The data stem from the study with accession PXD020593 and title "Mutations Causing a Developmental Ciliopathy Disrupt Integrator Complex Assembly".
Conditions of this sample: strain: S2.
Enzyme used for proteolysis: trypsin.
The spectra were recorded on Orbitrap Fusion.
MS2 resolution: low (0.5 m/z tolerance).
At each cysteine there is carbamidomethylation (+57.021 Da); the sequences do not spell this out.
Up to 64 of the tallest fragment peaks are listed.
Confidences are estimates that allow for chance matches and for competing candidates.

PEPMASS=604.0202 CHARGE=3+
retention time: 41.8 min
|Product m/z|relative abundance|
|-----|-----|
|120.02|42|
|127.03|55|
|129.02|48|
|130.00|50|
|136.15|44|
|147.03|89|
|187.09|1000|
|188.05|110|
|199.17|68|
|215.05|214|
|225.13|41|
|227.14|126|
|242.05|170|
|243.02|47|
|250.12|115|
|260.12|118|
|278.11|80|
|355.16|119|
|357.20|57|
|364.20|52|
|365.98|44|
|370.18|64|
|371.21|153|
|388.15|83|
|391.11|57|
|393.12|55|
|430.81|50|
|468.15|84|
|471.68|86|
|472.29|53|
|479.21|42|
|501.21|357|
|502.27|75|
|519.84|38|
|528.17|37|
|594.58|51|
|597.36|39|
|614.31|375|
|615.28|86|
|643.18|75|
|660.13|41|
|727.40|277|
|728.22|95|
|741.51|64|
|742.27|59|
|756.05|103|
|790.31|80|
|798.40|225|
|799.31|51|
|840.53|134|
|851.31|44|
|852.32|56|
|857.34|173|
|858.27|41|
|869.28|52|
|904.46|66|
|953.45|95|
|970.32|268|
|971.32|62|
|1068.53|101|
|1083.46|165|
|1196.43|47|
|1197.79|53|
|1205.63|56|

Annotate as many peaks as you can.
y1+ +K (147.03), y2+ +I (260.12), y3+ +Q (388.15), y4+ +L (501.21), y5+ +L (614.31), y6+ +L (727.40), y6++ (364.20), y7+ +L (840.53), y8+ +L (953.45), y9+ +D (1068.53), y10+ +H (1205.63), y11++ +L (660.13), y12++ +Y (741.51), y13++ +N (798.40), b2+ +DV (215.05), b6+ (742.27), b7+ +D (857.34), b8+ +L (970.32), b9+ +L (1083.46), b10+ +L (1196.43), y1-H2O+ (129.02), y1-NH3+ (130.00), y2-H2O+ (242.05), y3-H2O+ (370.18), y3-NH3+ (371.21), y5-NH3+ (597.36), a2+ (187.09), y4+ isotope (502.27), y5+ isotope (615.28), y6+ isotope (728.22), b7+ isotope (858.27), b8+ isotope (971.32)

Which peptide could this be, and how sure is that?
- DVNYLHDLLLLLQIK - high, 99%

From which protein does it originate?
Transcription factor Ken (ken, O77459, Drosophila melanogaster), residues 103 to 117.